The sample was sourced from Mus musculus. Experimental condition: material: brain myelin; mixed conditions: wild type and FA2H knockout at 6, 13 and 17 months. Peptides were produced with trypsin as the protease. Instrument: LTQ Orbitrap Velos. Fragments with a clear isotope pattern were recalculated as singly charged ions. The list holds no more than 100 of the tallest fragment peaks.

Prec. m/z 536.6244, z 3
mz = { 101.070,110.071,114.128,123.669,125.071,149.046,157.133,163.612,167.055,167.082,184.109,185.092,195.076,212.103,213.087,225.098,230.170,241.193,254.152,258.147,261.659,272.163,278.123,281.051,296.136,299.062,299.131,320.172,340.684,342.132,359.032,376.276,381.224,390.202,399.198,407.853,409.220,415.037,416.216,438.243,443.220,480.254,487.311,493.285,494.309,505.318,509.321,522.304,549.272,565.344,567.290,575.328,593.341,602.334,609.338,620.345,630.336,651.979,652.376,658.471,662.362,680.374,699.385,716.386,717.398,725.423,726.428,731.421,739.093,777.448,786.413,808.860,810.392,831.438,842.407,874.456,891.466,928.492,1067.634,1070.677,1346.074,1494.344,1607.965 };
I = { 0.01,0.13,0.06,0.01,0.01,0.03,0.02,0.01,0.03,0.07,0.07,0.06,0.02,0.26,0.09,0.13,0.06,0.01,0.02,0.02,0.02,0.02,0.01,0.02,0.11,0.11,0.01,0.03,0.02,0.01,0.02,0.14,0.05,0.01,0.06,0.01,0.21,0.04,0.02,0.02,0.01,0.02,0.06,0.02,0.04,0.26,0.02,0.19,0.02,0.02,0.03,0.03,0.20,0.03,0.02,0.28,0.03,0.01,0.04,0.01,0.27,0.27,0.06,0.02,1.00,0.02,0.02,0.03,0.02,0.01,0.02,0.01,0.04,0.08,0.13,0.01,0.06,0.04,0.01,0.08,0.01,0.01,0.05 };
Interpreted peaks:
376.276  y1+
505.318  y2+
620.345  y3+
717.398  y4+
831.438  y5+
928.492  y6+
225.098  b2+
296.136  b3+
409.220  b4+
522.304  b5+
261.659  b5++
593.341  b6+
680.374  b7+
891.466  b9+
487.311  y2-H2O+
602.334  y3-H2O+
699.385  y4-H2O+
278.123  b3-H2O+
575.328  b6-H2O+
662.362  b7-H2O+
381.224  a4+
494.309  a5+
565.344  a6+
652.376  a7+
167.082  SP-H2O internal
184.109  PN-CO internal
185.092  SP internal
212.103  PN internal
213.087  PD internal
342.132  PDE internal
110.071  immonium H
230.170  cleaved tag
First choice: HSAILASPNPDEK[+229.1629] - 0.99
Calculated mass: 1606.8518 Da
Precursor error: -0.3 ppm
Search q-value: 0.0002
Protein match: Syntaxin-1A (Stx1a, O35526)
Location: 58-70
Neutral mass: 1606.851 Da
Residues whose order the peaks leave open: H1-S2